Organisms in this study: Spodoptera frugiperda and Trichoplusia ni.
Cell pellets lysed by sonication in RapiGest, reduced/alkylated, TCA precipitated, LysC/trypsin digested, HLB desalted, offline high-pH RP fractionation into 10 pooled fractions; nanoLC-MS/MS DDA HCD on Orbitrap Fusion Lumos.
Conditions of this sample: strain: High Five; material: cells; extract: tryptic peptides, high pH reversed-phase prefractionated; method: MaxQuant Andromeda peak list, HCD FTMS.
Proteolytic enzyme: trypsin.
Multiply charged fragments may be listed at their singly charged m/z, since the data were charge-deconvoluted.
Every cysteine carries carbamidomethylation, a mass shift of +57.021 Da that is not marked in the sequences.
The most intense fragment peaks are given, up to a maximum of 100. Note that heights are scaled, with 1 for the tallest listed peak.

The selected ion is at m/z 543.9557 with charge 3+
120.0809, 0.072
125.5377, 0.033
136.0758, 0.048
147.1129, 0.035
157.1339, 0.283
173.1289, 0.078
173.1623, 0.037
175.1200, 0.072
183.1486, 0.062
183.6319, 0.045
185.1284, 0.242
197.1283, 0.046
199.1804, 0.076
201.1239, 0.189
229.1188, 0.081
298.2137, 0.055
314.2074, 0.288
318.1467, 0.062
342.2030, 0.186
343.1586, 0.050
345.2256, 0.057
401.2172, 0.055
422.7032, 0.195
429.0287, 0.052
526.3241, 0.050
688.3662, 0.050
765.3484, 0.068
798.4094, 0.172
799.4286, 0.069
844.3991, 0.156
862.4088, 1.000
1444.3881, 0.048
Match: AILLDLEPGTM(+15.99)DAVR, probability 0.99
Monoisotopic mass: 1628.8444 Da; Matched intensity: 70%; Bond coverage: 7 of 14; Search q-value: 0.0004; Observed mass: 1628.845 Da; Order not shown by the fragments: A1-I2, L4-D5, L6-E7, G9-D12, A13-V14
Assignments: 175.1200 = y1, 345.2256 = y3, 765.3484 = y7, 862.4088 = y8, 185.1284 = b2, 298.2137 = b3, 526.3241 = b5, 798.4094 = y8-64, 844.3991 = y8-18, 422.7032 = y8-18^2, 157.1339 = a2, 201.1239 = int(LD-28), 229.1188 = int(LD), 342.2030 = int(LLD)